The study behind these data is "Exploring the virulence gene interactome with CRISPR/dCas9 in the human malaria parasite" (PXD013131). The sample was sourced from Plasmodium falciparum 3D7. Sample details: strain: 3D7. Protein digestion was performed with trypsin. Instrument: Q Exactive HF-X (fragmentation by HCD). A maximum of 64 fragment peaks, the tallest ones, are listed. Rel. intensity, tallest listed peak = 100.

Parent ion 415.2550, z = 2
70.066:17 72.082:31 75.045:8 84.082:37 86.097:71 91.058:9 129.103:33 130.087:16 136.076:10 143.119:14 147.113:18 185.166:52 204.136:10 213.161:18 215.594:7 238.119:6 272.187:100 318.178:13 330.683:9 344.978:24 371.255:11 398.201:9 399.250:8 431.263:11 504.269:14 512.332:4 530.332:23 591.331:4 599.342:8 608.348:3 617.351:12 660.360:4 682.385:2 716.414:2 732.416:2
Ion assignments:
147.113: y1+ +K
504.269: y4+ +DIE
617.351: y5+ +L
213.161: b2+ +IV
129.103: y1-H2O+
130.087: y1-NH3+
599.342: y5-H2O+
185.166: a2+
72.082: V immonium
84.082: K-NH3 immonium
86.097: L/I immonium
Top candidate: IVLDIEK
Reliability: 0.65
Next best: IVEEVLK (prob. 0.25)
Precursor neutral mass: 828.495 Da